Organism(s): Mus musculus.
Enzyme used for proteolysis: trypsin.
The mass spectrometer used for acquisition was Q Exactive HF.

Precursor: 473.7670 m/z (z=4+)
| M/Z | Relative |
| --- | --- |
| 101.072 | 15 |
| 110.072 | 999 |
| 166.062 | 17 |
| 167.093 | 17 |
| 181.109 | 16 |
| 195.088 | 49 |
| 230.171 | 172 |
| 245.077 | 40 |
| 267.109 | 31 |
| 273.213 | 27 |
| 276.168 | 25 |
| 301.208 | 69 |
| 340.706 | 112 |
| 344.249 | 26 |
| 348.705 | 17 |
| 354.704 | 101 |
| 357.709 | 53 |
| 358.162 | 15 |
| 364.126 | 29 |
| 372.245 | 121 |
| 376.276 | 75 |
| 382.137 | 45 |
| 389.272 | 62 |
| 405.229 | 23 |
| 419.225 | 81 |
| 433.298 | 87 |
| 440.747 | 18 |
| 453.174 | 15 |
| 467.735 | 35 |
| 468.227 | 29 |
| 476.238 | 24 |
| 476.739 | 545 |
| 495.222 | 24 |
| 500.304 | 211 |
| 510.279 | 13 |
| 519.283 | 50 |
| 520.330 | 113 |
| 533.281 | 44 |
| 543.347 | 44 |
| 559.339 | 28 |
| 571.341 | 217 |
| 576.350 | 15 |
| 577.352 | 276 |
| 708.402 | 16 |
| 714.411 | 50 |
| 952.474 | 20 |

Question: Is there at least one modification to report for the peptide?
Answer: Yes. Modification list: a TMT 6/10/11-plex tag on the N-terminus and a TMT 6/10/11-plex tag on K14.

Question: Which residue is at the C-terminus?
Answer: That is lysine (K).

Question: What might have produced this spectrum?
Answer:
1) [+229.1629]-AAQAHEDIIHGSGK[+229.1629], probability 0.99

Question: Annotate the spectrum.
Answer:
imm(Q) 101.072
imm(H) 110.072
internal-HG-28 167.093
internal-HG 195.088
cleaved tag 230.171
internal-ED 245.077
internal-HE 267.109
a1 273.213
b1 301.208
a2 344.249
y5-18^2+ 348.705
b5^2+ 354.704
y5^2+ 357.709
internal-EDI 358.162
internal-HED-18 364.126
b2 372.245
y1 376.276
internal-HED 382.137
b6^2+ 419.225
y2 433.298
internal-AHED 453.174
b7-18^2+ 467.735
b7-17^2+ 468.227
b7^2+ 476.739
internal-HEDI 495.222
b3 500.304
y3 520.330
b8^2+ 533.281
a4 543.347
y4-18 559.339
b4 571.341
y4 577.352
b5 708.402
y5 714.411
b7 952.474

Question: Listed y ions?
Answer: y1, y2, y3, y4 and y5.

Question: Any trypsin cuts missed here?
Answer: The peptide contains none.

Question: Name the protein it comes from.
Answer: Quinone oxidoreductase (Cryz, P47199), residues 310 to 323.

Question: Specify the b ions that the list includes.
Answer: b1, b2, b3, b4, b5, b6, b7 and b8.